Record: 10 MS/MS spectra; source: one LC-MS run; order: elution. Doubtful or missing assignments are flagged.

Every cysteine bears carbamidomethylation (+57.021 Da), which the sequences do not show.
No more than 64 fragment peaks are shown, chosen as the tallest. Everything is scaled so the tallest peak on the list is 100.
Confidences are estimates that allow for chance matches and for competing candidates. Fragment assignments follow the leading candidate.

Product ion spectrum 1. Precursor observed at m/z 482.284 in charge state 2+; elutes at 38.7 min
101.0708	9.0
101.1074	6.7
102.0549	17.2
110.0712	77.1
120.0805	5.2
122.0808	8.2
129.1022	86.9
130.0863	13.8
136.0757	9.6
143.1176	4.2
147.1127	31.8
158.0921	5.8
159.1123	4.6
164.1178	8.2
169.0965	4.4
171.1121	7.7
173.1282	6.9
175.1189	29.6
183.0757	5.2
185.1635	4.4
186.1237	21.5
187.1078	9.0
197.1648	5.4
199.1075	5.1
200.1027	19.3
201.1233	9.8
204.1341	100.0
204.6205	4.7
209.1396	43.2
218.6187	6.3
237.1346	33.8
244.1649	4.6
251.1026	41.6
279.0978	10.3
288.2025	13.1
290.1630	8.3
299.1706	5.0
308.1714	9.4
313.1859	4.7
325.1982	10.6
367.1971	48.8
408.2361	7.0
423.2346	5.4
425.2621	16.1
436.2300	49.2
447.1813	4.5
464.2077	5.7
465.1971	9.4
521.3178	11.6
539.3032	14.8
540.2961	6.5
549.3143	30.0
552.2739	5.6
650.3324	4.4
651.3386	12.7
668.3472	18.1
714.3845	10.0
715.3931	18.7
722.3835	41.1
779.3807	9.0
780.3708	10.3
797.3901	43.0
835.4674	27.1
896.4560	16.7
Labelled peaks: 175.1189 = y1, 423.2346 = y3, 552.2739 = y4, 722.3835 = y6, 835.4674 = y7, 158.0921 = y1-NH3, 101.1074 = a1, 102.0549 = immonium E, 120.0805 = immonium F
Peptide: KLAVETFR
Reliability: 0.90
Other candidates: none found
Backbone bonds with an ion: 5 of 7
Likely co-fragmented peptide: HVAQLVEENHLR [z=3] - 237.1346 = b2, 288.2025 = y2, 308.1714 = b3, 425.2621 = y3, 436.2300 = b4, 539.3032 = y4, 549.3143 = b5, 668.3472 = y5, 797.3901 = y6, 896.4560 = y7

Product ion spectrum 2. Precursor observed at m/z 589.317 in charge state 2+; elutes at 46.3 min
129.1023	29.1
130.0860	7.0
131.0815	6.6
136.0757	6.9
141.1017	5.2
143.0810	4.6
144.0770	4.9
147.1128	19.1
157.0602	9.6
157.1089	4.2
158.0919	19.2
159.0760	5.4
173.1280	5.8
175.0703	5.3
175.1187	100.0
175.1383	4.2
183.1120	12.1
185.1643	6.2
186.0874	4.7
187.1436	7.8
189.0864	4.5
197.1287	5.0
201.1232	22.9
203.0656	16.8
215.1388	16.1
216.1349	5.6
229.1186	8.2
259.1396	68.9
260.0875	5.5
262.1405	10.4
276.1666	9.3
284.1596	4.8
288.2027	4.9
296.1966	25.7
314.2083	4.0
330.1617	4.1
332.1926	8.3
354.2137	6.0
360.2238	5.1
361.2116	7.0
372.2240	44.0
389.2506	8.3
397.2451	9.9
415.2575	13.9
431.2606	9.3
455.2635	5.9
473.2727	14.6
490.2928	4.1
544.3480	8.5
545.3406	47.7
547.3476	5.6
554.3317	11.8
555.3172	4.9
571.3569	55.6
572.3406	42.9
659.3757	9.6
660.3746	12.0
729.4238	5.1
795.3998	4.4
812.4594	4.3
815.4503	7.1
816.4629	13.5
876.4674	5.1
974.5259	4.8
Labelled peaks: 147.1128 = y1, 332.1926 = y3, 431.2606 = y4, 544.3480 = y5, 729.4238 = y7, 876.4674 = y8, 189.0864 = b2, 129.1023 = y1-H2O, 130.0860 = y1-NH3, 812.4594 = y8-CH4SO, 284.1596 = b3-H2O
Peptide: STLM(ox)NALVGQK
Reliability: 0.90
Other candidates: none found
Backbone bonds with an ion: 7 of 10

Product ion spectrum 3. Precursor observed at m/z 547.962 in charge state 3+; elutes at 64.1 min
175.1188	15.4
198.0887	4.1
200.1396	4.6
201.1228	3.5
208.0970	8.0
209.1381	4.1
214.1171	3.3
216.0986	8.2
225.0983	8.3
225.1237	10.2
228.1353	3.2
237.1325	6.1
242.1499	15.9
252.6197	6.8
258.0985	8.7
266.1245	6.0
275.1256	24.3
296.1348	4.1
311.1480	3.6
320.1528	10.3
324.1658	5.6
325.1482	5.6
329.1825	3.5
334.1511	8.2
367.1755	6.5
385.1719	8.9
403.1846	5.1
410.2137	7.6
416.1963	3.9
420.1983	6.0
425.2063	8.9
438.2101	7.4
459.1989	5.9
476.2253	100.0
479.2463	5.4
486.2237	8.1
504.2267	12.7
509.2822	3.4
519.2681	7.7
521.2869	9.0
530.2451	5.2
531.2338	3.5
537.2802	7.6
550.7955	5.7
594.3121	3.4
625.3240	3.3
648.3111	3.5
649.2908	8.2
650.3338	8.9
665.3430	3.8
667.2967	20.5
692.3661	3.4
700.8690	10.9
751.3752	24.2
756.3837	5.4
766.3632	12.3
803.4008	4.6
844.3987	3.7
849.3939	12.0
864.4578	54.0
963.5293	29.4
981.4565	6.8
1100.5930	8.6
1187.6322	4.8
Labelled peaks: 175.1188 = y1, 521.2869 = y4, 650.3338 = y5, 751.3752 = y6, 864.4578 = y7, 963.5293 = y8, 1100.5930 = y9, 550.7955 = y9^2, 1187.6322 = y10, 594.3121 = y10^2, 665.3430 = y12^2, 700.8690 = y13^2, 242.1499 = b2, 692.3661 = y13-NH3^2, 756.3837 = y14-NH3^2, 225.1237 = b2-NH3, 214.1171 = int(AAA), 296.1348 = int(ASH), 324.1658 = int(SHV), 367.1755 = int(AASH)
Peptide: LQAAASHVLTEAQFR
Reliability: 0.99
Other candidates: none found
Backbone bonds with an ion: 10 of 14

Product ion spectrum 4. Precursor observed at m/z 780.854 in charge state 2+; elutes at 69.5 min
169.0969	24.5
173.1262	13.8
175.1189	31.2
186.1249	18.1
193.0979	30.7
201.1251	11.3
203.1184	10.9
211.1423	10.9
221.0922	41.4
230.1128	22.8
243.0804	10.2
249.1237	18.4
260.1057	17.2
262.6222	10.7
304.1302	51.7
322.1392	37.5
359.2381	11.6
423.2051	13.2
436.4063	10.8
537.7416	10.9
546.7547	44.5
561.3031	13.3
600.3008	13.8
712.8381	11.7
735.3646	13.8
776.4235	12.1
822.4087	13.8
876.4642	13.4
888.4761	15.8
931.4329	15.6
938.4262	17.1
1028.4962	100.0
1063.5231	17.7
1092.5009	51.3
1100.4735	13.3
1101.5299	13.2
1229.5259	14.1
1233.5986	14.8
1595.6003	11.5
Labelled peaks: 175.1189 = y1, 359.2381 = y3, 561.3031 = y5, 1092.5009 = y10, 546.7547 = y10^2, 221.0922 = b2, 322.1392 = b3, 1028.4962 = y10-CH4SO, 537.7416 = y10-H2O^2, 304.1302 = b3-H2O, 193.0979 = a2
Peptide: GYTFPATM(ox)DSDALR
Reliability: 0.90
Other candidates: none found
Backbone bonds with an ion: 6 of 13

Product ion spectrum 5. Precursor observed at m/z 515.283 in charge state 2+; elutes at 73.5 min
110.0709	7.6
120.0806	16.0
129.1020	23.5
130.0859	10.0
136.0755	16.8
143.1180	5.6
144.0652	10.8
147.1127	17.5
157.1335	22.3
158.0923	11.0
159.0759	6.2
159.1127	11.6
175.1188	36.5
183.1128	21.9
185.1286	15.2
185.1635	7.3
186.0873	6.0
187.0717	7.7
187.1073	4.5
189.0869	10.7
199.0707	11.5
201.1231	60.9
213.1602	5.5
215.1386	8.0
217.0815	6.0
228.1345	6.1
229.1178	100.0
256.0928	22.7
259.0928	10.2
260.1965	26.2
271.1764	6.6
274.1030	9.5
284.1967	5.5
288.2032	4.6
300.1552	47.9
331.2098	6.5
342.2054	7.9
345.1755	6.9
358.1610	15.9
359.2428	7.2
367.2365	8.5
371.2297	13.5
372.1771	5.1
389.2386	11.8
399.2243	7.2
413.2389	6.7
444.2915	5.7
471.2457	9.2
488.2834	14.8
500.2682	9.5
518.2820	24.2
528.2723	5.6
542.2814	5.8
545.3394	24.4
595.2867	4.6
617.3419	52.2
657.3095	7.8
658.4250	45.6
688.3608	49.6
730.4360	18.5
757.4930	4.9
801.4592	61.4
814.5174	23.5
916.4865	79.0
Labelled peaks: 175.1188 = y1, 359.2428 = y3, 488.2834 = y4, 688.3608 = y6, 801.4592 = y7, 916.4865 = y8, 229.1178 = b2, 342.2054 = b3, 413.2389 = b4, 542.2814 = b5, 158.0923 = y1-NH3, 201.1231 = a2, 157.1335 = int(IA-CO), 185.1286 = int(IA), 259.0928 = int(EE), 372.1771 = int(EEL)
Peptide: IDIAEELAR
Reliability: 0.98
Other candidates: none found
Backbone bonds with an ion: 7 of 8
Likely co-fragmented peptide: IDALVEELK [z=2] - 147.1127 = y1, 260.1965 = y2, 300.1552 = b3, 389.2386 = y3, 518.2820 = y4, 730.4360 = y6

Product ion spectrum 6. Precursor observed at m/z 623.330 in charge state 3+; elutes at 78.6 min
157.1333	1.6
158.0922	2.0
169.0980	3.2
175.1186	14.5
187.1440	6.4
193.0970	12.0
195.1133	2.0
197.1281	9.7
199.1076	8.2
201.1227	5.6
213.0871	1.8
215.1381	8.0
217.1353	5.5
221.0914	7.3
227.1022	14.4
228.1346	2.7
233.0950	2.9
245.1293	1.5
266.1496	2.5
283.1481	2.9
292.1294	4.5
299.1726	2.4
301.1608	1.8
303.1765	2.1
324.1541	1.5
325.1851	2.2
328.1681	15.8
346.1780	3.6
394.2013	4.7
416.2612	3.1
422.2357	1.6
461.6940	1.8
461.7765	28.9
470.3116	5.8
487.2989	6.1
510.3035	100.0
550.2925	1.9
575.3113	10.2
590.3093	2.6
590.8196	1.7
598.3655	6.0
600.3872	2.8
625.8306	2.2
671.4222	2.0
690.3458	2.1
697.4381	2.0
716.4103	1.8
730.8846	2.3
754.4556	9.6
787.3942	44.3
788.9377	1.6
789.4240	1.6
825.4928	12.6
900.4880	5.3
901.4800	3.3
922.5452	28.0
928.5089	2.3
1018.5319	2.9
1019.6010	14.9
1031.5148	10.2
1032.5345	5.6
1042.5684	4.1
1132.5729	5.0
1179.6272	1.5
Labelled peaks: 175.1186 = y1, 303.1765 = y3, 416.2612 = y4, 487.2989 = y5, 600.3872 = y6, 671.4222 = y7, 928.5089 = y10, 1042.5684 = y11, 1179.6272 = y12, 590.3093 = y12^2, 625.8306 = y13^2, 788.9377 = y16^2, 221.0914 = b2, 292.1294 = b3, 158.0922 = y1-NH3, 730.8846 = y15-NH3^2, 193.0970 = a2
Peptide: GYAVQVAHNGAEALALAGR
Reliability: 0.90
Other candidates: none found
Backbone bonds with an ion: 12 of 18

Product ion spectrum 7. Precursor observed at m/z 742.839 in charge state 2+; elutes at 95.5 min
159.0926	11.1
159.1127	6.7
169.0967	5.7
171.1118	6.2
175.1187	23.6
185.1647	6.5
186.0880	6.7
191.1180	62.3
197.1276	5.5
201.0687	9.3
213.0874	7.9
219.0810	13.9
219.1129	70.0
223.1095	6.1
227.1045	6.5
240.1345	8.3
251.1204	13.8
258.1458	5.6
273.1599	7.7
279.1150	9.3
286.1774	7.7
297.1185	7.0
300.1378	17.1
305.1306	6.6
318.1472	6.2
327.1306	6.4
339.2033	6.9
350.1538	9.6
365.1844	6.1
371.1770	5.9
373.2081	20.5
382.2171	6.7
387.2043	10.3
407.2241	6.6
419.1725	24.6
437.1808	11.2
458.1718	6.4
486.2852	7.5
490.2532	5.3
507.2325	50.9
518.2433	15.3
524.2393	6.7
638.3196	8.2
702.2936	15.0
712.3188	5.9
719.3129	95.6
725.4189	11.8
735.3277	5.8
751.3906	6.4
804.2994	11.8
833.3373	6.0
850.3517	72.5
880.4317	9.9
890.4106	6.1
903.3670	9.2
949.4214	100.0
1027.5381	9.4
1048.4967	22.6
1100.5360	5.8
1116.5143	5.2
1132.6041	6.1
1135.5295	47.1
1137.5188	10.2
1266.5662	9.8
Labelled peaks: 175.1187 = y1, 507.2325 = y4, 719.3129 = y6, 850.3517 = y7, 949.4214 = y8, 1048.4967 = y9, 1135.5295 = y10, 1266.5662 = y11, 219.1129 = b2, 350.1538 = b3, 437.1808 = b4, 702.2936 = y6-NH3, 833.3373 = y7-NH3, 419.1725 = b4-H2O, 518.2433 = b5-H2O, 191.1180 = a2, 201.0687 = int(MS-H2O), 213.0874 = int(PD), 219.0810 = int(MS), 251.1204 = int(FM-CO), 279.1150 = int(FM), 286.1774 = int(SVV), 300.1378 = int(MSV-H2O), 318.1472 = int(MSV), 327.1306 = int(PDN), 458.1718 = int(MPDN)
Peptide: AFMSVVMPDNMSR
Reliability: 0.99
Other candidates: none found
Backbone bonds with an ion: 8 of 12
Likely co-fragmented peptide: M(ox)MGANPDAVLIAGSGTPAALPEK [z=3] - 373.2081 = y3, 725.4189 = y7, 804.2994 = b8, 903.3670 = b9, 1027.5381 = y11

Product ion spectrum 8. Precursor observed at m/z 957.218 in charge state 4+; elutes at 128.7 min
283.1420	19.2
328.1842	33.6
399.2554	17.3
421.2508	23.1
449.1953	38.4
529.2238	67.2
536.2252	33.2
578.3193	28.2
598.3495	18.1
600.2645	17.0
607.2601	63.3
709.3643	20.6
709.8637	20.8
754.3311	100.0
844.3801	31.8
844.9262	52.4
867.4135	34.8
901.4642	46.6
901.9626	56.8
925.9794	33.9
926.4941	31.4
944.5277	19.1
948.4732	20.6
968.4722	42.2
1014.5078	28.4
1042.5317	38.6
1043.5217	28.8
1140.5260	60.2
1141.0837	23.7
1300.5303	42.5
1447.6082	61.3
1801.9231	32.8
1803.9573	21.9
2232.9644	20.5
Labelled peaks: 449.1953 = y4, 536.2252 = y5, 607.2601 = y6, 754.3311 = y7, 867.4135 = y8, 1300.5303 = y12, 1447.6082 = y13, 328.1842 = b3, 709.3643 = b14^2, 844.9262 = b17^2, 1801.9231 = b18, 901.4642 = b18^2, 1042.5317 = b22^2, 283.1420 = int(PGAG), 709.8637 = b14^2 13C, 901.9626 = b18^2 13C
Peptide: VLDVPGHTAGHVAYVGDLPGAGPVVFCGDTLFASGCGR
Reliability: 0.90
Other candidates: none found
Backbone bonds with an ion: 12 of 37

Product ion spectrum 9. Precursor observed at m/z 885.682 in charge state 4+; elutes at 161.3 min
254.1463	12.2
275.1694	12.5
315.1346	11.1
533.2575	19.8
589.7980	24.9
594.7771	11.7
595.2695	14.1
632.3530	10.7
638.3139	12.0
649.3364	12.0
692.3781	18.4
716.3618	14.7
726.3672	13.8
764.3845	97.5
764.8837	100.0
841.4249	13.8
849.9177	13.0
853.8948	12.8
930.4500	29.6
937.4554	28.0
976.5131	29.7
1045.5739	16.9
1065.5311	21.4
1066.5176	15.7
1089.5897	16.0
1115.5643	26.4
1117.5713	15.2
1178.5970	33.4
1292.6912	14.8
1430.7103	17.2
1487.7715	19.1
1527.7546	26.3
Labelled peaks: 1430.7103 = y13, 1527.7546 = y14, 764.3845 = y14^2, 937.4554 = b8, 1065.5311 = b9, 533.2575 = b9^2, 1178.5970 = b10, 589.7980 = b10^2, 726.3672 = b12^2, 841.4249 = b14^2, 764.8837 = y14^2 13C
Peptide: DMVQNHLVQLLCMVAMEPPASLSEDAIRDEK
Reliability: 0.60
Other candidates: none found

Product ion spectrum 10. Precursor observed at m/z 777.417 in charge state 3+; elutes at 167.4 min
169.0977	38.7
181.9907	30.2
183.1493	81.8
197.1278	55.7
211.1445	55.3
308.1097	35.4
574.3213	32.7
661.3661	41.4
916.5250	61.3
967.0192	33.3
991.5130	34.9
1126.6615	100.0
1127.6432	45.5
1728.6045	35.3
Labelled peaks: 661.3661 = y6, 916.5250 = y9, 1126.6615 = y11, 308.1097 = b2
Peptide: FCLWANELGLPIAALNLGTTR
Reliability: 0.60
Other candidates: none found

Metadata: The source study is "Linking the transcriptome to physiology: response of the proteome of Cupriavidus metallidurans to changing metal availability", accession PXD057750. Origin (species): Cupriavidus metallidurans CH34. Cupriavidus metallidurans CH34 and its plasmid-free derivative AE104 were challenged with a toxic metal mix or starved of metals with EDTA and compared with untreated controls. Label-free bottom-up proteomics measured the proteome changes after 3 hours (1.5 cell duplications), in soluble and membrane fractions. Conditions of this sample: medium: Tris-buffered mineral salt medium with sodium gluconate. Proteolytic enzyme: trypsin. Note that the data were acquired on Orbitrap Exploris 480 with HCD fragmentation.